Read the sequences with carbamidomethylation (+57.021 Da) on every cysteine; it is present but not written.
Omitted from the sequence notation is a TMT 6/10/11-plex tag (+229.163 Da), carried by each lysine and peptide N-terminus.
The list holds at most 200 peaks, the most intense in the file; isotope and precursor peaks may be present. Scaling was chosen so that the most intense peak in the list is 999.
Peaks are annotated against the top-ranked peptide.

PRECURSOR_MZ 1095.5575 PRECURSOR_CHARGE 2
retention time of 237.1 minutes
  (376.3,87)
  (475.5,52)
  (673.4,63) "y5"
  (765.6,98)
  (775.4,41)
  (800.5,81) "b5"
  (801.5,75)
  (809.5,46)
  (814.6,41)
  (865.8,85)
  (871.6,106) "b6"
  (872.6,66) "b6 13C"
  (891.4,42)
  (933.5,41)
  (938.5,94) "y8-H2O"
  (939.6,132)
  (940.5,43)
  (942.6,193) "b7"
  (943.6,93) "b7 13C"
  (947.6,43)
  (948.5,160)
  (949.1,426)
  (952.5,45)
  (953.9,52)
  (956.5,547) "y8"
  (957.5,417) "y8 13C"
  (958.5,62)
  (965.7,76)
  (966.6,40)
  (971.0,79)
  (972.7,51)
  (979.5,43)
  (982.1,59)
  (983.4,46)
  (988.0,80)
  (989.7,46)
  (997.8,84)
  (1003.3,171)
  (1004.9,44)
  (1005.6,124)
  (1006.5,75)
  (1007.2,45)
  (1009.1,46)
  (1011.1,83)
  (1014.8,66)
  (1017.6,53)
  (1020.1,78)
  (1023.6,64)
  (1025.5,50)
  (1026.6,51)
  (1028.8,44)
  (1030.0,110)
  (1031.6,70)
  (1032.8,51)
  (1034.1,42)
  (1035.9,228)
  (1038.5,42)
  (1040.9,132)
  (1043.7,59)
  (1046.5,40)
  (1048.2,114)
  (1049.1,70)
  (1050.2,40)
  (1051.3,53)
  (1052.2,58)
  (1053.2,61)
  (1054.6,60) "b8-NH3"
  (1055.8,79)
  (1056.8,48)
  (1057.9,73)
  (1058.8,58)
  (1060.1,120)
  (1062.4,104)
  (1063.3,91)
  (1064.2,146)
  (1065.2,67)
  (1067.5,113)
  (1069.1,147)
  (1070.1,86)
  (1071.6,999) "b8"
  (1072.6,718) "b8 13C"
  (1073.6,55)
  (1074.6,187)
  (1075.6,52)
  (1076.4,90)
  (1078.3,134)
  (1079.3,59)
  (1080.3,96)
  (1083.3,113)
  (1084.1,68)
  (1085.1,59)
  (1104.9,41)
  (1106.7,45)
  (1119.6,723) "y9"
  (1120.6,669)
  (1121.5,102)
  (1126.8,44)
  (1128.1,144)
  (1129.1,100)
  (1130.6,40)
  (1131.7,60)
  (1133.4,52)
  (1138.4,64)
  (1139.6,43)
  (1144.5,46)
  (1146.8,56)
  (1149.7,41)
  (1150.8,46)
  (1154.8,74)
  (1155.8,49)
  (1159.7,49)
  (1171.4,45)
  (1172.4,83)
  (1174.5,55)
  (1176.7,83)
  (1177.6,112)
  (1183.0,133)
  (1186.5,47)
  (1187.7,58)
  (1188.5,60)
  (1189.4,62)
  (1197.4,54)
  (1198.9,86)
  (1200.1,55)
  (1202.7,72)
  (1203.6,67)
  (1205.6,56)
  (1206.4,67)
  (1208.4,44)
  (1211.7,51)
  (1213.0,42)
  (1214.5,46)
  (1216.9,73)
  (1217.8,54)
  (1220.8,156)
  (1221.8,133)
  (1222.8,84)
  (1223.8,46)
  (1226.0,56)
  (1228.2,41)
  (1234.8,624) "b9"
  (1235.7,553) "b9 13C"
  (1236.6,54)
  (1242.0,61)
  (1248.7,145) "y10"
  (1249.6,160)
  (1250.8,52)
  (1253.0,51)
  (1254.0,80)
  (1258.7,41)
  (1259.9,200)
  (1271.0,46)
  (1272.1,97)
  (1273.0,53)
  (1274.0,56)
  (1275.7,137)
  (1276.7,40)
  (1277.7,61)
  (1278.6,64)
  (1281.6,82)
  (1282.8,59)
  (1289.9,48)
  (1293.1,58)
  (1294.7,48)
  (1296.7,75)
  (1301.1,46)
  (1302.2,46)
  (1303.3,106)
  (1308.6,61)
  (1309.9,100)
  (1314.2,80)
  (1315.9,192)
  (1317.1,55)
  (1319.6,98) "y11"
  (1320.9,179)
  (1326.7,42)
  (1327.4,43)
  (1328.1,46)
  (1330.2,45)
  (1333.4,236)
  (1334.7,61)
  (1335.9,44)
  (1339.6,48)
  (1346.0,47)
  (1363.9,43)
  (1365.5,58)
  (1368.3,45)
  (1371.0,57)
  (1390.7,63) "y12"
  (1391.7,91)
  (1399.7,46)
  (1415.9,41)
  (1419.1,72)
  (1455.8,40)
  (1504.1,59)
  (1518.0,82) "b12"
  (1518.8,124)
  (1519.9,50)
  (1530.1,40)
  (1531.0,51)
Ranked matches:
* QIDTLAAEYPSVTNYLY: 60%
* something else: 40%
Precursor neutral mass: 2189.100 Da

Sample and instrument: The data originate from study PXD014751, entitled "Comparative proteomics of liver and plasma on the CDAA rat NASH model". Material from Rattus norvegicus was analysed. Experimental condition: strain: Han Wistar (RjHan:WI); time: 12 weeks on diet; diet: CDAA and CSAA animals mixed in one TMT plex. Digestion was done with trypsin. Tandem mass spectra were obtained on Orbitrap Fusion Lumos by means of CID fragmentation. Fragment masses are of low resolution, good to about 0.5 m/z.